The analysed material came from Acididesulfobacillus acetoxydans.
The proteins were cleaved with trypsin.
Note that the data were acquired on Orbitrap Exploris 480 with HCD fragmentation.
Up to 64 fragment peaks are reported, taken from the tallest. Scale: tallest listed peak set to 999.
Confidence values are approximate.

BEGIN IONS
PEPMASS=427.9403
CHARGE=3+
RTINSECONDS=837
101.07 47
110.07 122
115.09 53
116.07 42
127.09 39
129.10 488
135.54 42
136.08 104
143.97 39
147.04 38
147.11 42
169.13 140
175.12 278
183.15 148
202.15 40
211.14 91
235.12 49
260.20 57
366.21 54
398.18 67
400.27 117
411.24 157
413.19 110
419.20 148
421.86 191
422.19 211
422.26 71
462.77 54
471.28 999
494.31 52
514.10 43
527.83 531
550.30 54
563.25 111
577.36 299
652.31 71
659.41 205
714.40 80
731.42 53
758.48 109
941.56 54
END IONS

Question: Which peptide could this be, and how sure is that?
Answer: KVIPLSEAIRR
Reliability: very high, 99%

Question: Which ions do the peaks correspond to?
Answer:
y1 175.12
y6 731.42
y6++ 366.21
y8 941.56
y8++ 471.28
y9++ 527.83
y10++ 577.36
y6-NH3 714.40
y8-NH3++ 462.77
b2-NH3 211.14

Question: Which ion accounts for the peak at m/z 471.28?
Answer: That's y8++ at m/z 471.28, in other words the last 8 residues (PLSEAIRR), charge 2+.

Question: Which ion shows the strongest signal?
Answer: The ion observed at m/z 471.28 is y8++. It represents the last 8 residues (PLSEAIRR), charge 2+.

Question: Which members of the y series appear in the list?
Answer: y1, y6, y8, y9 and y10.